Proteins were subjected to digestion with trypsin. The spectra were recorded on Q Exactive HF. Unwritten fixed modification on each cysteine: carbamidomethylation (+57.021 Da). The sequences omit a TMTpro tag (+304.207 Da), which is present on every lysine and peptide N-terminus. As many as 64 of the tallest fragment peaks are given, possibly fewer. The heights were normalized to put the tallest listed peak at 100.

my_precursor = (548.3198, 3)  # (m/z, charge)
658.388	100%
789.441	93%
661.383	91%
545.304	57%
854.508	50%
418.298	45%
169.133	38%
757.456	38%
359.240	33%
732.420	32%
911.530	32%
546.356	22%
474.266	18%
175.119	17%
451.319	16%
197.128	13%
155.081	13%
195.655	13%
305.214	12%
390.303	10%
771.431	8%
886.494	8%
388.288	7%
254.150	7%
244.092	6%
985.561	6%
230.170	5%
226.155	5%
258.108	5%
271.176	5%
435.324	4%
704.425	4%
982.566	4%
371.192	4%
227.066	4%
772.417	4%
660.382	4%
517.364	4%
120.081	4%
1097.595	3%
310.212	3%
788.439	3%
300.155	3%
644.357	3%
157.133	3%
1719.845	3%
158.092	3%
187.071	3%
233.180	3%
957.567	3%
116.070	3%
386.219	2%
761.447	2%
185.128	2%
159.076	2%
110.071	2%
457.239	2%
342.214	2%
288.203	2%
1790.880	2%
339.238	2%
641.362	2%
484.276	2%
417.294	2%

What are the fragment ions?
mz,ion
175.119,y1 +R
288.203,y2 +L
359.240,y3 +A
474.266,y4 +D
545.304,y5 +A
658.388,y6 +L
757.456,y7 +V
854.508,y8 +P
911.530,y9 +G
982.566,y10 +A
1097.595,y11 +D
418.298,b1 +I
546.356,b2 +Q
661.383,b3 +D
732.420,b4 +A
789.441,b5 +G
886.494,b6 +P
985.561,b7 +V
158.092,y1-NH3
271.176,y2-NH3
342.214,y3-NH3
457.239,y4-NH3
641.362,y6-NH3
644.357,b3-NH3
771.431,b5-H2O
772.417,b5-NH3
390.303,a1
704.425,a4
761.447,a5
957.567,a7
155.081,GP internal
157.133,LA-CO internal
159.076,DA-CO internal
169.133,PV-CO internal
185.128,LA internal
187.071,DA internal
197.128,PV internal
244.092,QD internal
254.150,GPV internal
258.108,ADA internal
300.155,LAD internal
310.212,PVL internal
371.192,LADA internal
305.214,tag ion

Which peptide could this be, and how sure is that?
IQDAGPVLADALR
Assignment confidence: 0.99

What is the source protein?
Hydroxyacid-oxoacid transhydrogenase, mitochondrial (Adhfe1, Q4QQW3), residues 396 to 408.

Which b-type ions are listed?
b1, b2, b3, b4, b5, b6 and b7.

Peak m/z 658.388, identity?
The peak at m/z 658.388 belongs to y6, i.e. the last 6 residues (LADALR), charge 1+.

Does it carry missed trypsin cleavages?
It has none.